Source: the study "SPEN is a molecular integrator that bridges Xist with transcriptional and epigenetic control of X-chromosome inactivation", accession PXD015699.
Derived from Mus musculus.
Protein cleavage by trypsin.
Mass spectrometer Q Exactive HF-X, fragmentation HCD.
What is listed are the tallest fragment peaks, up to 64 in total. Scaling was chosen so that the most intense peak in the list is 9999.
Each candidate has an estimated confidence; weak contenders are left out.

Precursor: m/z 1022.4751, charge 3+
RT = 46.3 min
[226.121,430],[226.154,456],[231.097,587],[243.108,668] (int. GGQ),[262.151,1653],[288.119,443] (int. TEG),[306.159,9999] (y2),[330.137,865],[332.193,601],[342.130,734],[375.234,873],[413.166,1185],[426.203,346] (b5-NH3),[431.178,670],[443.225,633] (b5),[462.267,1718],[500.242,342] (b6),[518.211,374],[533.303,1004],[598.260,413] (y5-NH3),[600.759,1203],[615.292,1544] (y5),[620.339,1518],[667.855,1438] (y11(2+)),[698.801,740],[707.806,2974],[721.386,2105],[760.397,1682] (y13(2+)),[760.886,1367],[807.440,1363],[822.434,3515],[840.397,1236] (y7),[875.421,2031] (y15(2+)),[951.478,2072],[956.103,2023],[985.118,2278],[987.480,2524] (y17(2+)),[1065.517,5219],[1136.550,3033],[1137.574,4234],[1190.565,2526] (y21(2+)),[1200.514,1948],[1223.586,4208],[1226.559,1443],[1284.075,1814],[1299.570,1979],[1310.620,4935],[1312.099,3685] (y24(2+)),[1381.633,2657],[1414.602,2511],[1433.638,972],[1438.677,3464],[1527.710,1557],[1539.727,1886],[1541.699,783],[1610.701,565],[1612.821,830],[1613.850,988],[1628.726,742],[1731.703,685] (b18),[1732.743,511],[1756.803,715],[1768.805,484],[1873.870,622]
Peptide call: LSGGQGGESDGFSHTEGQPQRLPQPPDMR, 0.90
Modifications: none
Theoretical neutral mass: 3064.4057 Da
Share of listed intensity explained: 27%
Cleavages seen: 10 of 28
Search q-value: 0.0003
Protein: RNA-binding protein 33 (Rbm33, Q9CXK9)
Protein positions: 1050-1078
Neutral mass: 3064.403 Da